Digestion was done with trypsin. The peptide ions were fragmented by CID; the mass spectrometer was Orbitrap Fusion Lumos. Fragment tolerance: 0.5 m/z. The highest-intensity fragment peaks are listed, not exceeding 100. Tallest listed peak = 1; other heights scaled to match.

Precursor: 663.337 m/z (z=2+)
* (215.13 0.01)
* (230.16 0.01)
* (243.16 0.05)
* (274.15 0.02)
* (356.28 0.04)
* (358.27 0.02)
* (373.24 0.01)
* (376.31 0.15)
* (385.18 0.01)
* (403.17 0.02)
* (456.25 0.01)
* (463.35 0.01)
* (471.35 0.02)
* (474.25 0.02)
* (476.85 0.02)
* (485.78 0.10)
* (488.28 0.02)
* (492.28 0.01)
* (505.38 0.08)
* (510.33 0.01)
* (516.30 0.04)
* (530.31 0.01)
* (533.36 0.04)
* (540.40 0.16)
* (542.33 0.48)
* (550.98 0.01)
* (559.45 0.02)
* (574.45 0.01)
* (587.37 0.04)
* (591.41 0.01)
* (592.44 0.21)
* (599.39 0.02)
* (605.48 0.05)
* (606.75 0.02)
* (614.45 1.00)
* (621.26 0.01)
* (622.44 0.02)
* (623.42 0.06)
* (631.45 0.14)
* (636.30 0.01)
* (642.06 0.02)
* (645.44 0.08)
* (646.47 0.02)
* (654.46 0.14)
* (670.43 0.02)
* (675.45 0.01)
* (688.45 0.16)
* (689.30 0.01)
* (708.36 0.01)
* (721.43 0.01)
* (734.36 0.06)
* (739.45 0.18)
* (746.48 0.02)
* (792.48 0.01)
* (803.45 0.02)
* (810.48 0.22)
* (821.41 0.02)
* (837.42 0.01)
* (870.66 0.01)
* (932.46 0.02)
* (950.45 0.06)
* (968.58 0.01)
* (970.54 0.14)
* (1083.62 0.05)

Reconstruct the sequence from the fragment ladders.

The precursor ion (m/z 663.337, charge 2+) has a neutral mass of 1324.659 Da.

y series, reading in from the C-terminus, initial value water plus a proton (19.018):
y1 376.31: +357.29 = K(+229.16)
y2 505.38: +129.07 = E
y3 592.44: +87.06 = S
y4 739.45: +147.01 = maybe F, or M(+15.99)
y5 810.48: +71.03 = A
y6 970.54: +160.06 = C(+57.02)
y7 1083.62: +113.08 = L/I
What is left from the last y ion to MH+: 242.05 = a gap that could be E + L/I, or N + Q

With a proton (1.007) as the starting point, the b ladder from the N-terminus reads:
b2 243.16: +242.15 = a gap that could be E + L/I, or N + Q
b3 356.28: +113.12 = L/I
b4 516.30: +160.02 = C(+57.02)
b5 587.37: +71.07 = A
b6 734.36: +146.99 = maybe F, or M(+15.99)
b7 821.41: +87.05 = S
b8 950.45: +129.04 = E
Between the last b ion and the whole peptide (MH+ - H2O): 357.21 = K(+229.16)

The steps fix (242.15 Da)LC(cam)A(146.99 Da)SEK(tmt), where a mass stands for residues that they leave open. Read L as L or I.

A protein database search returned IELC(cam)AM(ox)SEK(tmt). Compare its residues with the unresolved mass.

The gap of 242.15 is IE, calculated 242.127.
The gap of 146.99 is M(ox), calculated 147.035.
Peptide mass: 1324.657 Da (calculated).

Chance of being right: 0.99
Fragment ions: {"y7++": 542.33, "y5+": 810.48, "y3+": 592.44, "y4+": 739.45, "y1+": 376.31, "parent-H2O++": 654.46, "y6+": 970.54, "y6++": 485.78, "y2+": 505.38, "b6+": 734.36, "b8+": 950.45, "b2+": 243.16, "y7+": 1083.62, "b5+": 587.37, "b4+": 516.30, "y7-H2O++": 533.36, "b3+": 356.28, "b8-H2O+": 932.46, "y8++": 606.75, "b7+": 821.41}